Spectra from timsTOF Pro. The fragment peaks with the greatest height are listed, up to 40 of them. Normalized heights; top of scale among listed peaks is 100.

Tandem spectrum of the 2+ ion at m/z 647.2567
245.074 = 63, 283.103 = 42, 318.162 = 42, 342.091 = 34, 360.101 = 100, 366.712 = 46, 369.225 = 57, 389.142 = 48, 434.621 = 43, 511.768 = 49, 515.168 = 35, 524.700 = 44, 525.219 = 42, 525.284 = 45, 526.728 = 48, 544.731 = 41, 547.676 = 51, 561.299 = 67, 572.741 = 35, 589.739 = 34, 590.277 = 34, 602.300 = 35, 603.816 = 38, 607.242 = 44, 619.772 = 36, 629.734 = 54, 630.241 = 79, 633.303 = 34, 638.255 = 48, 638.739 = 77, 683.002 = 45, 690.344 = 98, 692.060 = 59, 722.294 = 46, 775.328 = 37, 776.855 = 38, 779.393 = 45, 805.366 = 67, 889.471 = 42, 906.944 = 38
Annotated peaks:
y4	561.299
y5 +E	690.344
y6 +D	805.366
y8++ +DE	525.219
y9++ +E	589.739
b2 +DE	245.074
b3 +D	360.101
b3-H2O	342.091
parent-H2O++	638.255
parent-NH3++	638.739
Sequence: DEDEDEEEKR (0.99)
Modified residues: none; Error: -1.2 ppm; Explained intensity: 32%; Protein: Legumin A-like (LOC101489278, A0A1S2XSB9); Residues: 308-317; Protein's organism: Cicer arietinum; Neutral mass: 1292.499 Da; Peptide ends: one end was not made by the enzyme